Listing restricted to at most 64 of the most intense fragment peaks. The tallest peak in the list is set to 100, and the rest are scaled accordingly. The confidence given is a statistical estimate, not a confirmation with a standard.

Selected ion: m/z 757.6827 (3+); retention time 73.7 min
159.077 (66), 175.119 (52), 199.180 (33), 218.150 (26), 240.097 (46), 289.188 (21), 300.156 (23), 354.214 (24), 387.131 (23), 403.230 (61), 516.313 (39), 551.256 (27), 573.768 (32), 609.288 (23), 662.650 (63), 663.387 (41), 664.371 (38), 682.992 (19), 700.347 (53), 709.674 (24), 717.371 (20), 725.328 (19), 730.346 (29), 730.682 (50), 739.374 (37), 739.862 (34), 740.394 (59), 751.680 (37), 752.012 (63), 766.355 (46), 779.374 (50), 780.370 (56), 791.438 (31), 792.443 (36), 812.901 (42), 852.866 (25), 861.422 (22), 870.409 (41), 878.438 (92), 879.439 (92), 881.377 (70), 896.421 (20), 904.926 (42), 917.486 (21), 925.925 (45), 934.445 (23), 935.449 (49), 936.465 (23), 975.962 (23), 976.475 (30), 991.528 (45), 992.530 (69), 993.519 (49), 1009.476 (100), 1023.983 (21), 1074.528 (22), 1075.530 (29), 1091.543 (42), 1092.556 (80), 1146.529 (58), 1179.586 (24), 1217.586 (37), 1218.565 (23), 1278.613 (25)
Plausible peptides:
  QQM(ox)QDFFLAHKDEEWFR | 99%
Monoisotopic mass: 2270.0215 Da; Precursor error: +2.1 ppm; Matched intensity: 32%; Bonds covered: 10 of 16; Source protein: Serrate RNA effector molecule homolog (SRRT, Q9BXP5); Location: 182-198; Taxon: Homo sapiens; Neutral mass: 2270.026 Da; Order taken from the database: Q1-M3, F7-L8, E13-F16
Explained peaks: [(175.119, "y1"), (766.355, "y5"), (881.377, "y6"), (1009.476, "y7"), (1146.529, "y8"), (573.768, "y8++"), (1217.586, "y9"), (609.288, "y9++"), (739.374, "y11++"), (812.901, "y12++"), (870.409, "y13++"), (934.445, "y14++"), (730.346, "y11-H2O++"), (861.422, "y13-H2O++"), (925.925, "y14-NH3++"), (240.097, "b2-NH3"), (387.131, "b3-NH3"), (751.680, "prec-H2O+++"), (752.012, "prec-NH3+++")]

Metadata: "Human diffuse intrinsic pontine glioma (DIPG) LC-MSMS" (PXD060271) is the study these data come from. Source species: Homo sapiens. Recorded for this sample: material: cells; extract: anti-Flag immunoprecipitation. Peptides were produced with trypsin as the protease. MS instrument: Q Exactive HF | fragmentation: HCD.